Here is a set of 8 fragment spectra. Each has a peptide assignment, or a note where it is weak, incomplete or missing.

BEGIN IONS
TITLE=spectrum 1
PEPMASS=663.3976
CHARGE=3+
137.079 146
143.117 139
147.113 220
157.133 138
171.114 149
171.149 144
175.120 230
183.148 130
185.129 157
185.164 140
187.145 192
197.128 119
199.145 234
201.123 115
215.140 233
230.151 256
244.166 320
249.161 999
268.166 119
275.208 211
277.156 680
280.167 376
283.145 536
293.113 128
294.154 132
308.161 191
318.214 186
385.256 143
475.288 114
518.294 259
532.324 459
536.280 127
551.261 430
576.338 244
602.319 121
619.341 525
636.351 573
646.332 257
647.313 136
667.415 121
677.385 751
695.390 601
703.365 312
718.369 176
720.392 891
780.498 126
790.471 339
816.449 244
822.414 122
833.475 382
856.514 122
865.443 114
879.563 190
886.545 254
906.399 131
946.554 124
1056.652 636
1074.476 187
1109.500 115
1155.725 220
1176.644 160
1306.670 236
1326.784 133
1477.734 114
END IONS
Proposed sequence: LYLTKPLGIGVLTTAEK[Carbamyl]K (prob. 0.80); else LYLTKPLGIGVLTTAEKK[Carbamyl] (prob. 0.10)
Protein: Selenide, water dikinase (selD, A0A7H8UHW2) | Taxon: Enterobacter cloacae
Peak assignments under the best match:
249.161 a2
720.392 y6
277.156 b2
1056.652 b10
619.341 y5
833.475 y7
703.365 y6-NH3
518.294 y4
886.545 b8
816.449 y7-NH3
1155.725 b11
147.113 y1
318.214 y2
856.514 y16^2
602.319 y5-NH3
268.166 PLG internal

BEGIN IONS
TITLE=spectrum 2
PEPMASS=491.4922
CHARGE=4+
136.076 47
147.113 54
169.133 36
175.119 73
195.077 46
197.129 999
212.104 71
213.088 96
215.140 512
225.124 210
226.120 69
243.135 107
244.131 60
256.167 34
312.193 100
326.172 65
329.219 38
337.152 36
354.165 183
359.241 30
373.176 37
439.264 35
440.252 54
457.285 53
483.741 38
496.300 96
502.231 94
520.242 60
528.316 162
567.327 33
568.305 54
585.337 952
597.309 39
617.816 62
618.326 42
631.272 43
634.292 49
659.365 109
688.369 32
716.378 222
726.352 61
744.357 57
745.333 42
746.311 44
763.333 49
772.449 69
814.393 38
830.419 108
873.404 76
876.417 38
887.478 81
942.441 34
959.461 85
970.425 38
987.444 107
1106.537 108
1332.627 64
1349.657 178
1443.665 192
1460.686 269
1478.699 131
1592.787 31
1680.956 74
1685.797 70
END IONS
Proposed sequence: EIELEDKVENMGAQMVK (prob. 0.40)
Peak assignments:
215.140 a2
1460.686 y13-H2O
225.124 b2-H2O
354.165 b3-H2O
1349.657 y12
1478.699 y13
1106.537 y10
243.135 b2
1332.627 y12-NH3
617.816 y11^2
147.113 y1

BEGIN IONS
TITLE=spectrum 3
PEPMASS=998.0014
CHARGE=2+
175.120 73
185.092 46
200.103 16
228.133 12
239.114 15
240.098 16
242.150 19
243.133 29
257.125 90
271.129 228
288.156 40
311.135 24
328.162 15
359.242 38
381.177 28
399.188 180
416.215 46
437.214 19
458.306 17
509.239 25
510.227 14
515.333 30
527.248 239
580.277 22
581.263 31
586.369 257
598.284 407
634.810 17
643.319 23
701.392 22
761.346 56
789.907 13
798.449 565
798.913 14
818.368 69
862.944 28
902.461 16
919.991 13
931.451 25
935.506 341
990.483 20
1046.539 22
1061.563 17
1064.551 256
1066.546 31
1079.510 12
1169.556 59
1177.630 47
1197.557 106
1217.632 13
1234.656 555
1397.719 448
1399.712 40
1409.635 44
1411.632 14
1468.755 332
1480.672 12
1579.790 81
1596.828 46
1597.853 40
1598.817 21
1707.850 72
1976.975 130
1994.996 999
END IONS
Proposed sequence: [Formyl]-EIQQAYGIEHPDAGVALR (prob. 0.90)
Error: +1.2 ppm | Matched intensity: 91% | Cleavages seen: 15 of 17 | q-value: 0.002
Peak assignments:
1994.996 parent
798.449 y8
1234.656 y12
1397.719 y13
598.284 b5
935.506 y9
1468.755 y14
586.369 y6
1064.551 y10
527.248 b4
271.129 b2
399.188 b3
1197.557 b10
257.125 QQ internal
1579.790 y15-NH3
175.120 y1
1707.850 y16-NH3
818.368 b7
1169.556 a10
761.346 b6
1177.630 y11
1596.828 y15
1409.635 b12
359.242 y3
581.263 b5-NH3
515.333 y5
243.133 a2
381.177 b3-H2O
862.944 y16^2
931.451 b8
509.239 b4-H2O
701.392 y7
580.277 b5-H2O
1046.539 y10-H2O
242.150 IQ internal
437.214 GIEH internal
458.306 y4
200.103 QA internal
328.162 QQA internal
798.913 y15^2
1217.632 y12-NH3
789.907 y15-H2O^2
228.133 AGV internal
1480.672 b13

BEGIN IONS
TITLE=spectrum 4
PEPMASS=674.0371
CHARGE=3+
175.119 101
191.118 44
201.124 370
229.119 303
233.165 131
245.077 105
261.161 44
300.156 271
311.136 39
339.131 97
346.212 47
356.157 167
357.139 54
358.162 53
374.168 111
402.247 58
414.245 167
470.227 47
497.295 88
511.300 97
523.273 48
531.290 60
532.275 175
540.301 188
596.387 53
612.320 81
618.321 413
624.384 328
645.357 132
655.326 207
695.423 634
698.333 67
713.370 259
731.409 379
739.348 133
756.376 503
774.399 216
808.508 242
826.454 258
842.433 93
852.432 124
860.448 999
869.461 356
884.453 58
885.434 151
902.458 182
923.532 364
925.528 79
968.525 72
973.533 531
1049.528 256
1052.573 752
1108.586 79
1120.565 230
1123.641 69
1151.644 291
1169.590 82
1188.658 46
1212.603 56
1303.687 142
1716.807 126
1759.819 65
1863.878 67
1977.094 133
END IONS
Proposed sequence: RGSLPIALDEVITDGHK[Carbamyl]R (prob. 0.90)
Error: +1.6 ppm | Matched intensity: 41% | Cleavages seen: 12 of 17 | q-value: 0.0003
Peak assignments:
1052.573 b10
695.423 b7
756.376 y6
923.532 b9
869.461 y7
624.384 b6
1151.644 b11
300.156 ALD internal
808.508 b8
655.326 y5
540.301 y4
414.245 b4
739.348 y6-NH3
852.432 y7-NH3
175.119 y1
511.300 b5
968.525 y8
1212.603 y10
358.162 LDE internal
596.387 a6
523.273 y4-NH3

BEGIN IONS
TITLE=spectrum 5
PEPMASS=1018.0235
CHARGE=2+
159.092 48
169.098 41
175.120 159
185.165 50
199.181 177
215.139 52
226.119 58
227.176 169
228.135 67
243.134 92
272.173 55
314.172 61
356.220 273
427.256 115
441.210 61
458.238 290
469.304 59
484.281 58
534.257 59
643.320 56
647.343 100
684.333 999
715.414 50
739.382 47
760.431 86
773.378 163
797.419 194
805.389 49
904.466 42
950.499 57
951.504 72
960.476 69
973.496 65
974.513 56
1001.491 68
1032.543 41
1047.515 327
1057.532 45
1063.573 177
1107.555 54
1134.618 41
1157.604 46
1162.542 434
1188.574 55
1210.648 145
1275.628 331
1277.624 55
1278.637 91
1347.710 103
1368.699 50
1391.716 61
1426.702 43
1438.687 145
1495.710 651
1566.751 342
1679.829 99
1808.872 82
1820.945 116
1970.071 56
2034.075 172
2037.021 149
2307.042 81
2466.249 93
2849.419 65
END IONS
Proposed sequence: IIELAGYLDSYIPEPE[Carbamidomethyl]R (prob. 0.75)
Peak assignments:
684.333 y5
1495.710 y12
1162.542 y9
1566.751 y13
1275.628 y10
1047.515 y8
458.238 y3
356.220 b3
797.419 y6
199.181 a2
227.176 b2
175.120 y1
1438.687 y11
427.256 IELA internal
1679.829 y14
243.134 IE internal
760.431 b7
1808.872 y15
960.476 y7
314.172 ELA internal
441.210 y3-NH3
469.304 b4
215.139 IE-CO internal

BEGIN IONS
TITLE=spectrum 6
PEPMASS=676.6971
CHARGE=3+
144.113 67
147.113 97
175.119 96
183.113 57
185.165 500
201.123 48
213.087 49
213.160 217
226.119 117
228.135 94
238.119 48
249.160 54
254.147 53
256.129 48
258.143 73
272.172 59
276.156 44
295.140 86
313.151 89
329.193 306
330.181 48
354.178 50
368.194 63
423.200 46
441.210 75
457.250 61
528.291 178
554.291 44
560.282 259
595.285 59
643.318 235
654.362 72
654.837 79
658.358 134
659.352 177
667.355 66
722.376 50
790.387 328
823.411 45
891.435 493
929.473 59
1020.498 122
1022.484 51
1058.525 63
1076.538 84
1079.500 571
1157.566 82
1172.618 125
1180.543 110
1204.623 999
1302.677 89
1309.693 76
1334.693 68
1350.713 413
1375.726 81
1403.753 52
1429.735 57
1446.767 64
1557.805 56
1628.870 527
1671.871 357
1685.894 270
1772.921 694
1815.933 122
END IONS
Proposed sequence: VLSGPQAK[Carbamidomethyl]PAGDKAEFVEK (prob. 0.25); else VLSGPQAKPAGDK[Carbamidomethyl]AEFVEK (prob. 0.10)
Peak assignments under the best match:
185.165 a2
1671.871 y15
213.160 b2
1815.933 y17
147.113 y1
1076.538 y10-NH3
1375.726 y12
258.143 y2-H2O
1446.767 y13
1429.735 y13-NH3
1557.805 y14-NH3
722.376 y6
276.156 y2

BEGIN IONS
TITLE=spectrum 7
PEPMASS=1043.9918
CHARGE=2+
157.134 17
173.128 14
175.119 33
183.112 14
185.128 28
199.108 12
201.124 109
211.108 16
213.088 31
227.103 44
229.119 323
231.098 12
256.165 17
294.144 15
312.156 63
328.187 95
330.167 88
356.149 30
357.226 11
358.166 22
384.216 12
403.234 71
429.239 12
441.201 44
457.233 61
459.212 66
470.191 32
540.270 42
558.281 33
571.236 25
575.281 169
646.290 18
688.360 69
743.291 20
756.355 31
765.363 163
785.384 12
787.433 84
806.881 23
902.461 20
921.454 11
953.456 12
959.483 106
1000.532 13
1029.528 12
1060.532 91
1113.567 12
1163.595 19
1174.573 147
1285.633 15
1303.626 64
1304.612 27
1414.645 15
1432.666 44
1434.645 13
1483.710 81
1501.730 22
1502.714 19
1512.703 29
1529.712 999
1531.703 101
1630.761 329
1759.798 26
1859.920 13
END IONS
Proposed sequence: VEVETPEENTGDVIGDLS[Formyl]R (prob. 0.85)
Error: -0.6 ppm | Matched intensity: 85% | Cleavages seen: 15 of 18 | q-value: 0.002
Peak assignments:
1529.712 y14
1630.761 y15
229.119 b2
575.281 y5
765.363 y14^2
1174.573 y11
201.124 a2
959.483 y9
328.187 b3
1060.532 y10
330.167 VET internal
787.433 y7
403.234 y3
688.360 y6
459.212 EVET internal
1303.626 y12
312.156 VET-H2O internal
457.233 b4
1432.666 y13
227.103 PE internal
540.270 b5-H2O
175.119 y1
558.281 b5
470.191 PEEN internal
213.088 ET-H2O internal
756.355 y14-H2O^2
356.149 PEE internal
1512.703 b14
1759.798 y16
571.236 PEENT internal
806.881 y15-H2O^2
902.461 y8
211.108 b2-H2O
1414.645 y13-H2O
231.098 ET internal
429.239 a4
199.108 TP internal

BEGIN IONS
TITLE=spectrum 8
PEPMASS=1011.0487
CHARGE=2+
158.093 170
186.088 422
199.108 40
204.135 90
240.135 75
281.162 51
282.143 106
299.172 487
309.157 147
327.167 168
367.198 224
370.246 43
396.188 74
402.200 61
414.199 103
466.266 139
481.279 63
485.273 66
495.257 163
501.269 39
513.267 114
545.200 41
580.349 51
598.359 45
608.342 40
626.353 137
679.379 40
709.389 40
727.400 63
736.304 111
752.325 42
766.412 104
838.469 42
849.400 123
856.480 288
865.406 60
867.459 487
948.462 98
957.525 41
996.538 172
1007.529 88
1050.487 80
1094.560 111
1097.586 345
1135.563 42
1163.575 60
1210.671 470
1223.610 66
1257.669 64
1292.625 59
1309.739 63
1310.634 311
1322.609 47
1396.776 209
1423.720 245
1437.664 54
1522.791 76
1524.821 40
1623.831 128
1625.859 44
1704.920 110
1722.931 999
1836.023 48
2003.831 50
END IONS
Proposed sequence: no peptide assigned

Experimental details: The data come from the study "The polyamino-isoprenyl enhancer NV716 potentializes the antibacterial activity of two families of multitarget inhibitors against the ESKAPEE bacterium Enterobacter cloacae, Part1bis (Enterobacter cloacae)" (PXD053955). The sample was sourced from Enterobacter cloacae. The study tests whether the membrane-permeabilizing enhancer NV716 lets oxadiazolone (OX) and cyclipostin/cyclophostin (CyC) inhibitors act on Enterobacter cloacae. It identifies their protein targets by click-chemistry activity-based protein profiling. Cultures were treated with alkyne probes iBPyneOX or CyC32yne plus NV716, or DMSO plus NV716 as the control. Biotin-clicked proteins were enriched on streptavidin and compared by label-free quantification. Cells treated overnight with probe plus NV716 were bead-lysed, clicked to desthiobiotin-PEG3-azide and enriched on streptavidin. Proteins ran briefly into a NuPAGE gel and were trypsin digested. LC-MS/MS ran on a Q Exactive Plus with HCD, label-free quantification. Proteins were cut into peptides with trypsin. Instrument for these spectra: Q Exactive Plus. Multiply charged fragments may be listed at their singly charged m/z, since the data were charge-deconvoluted.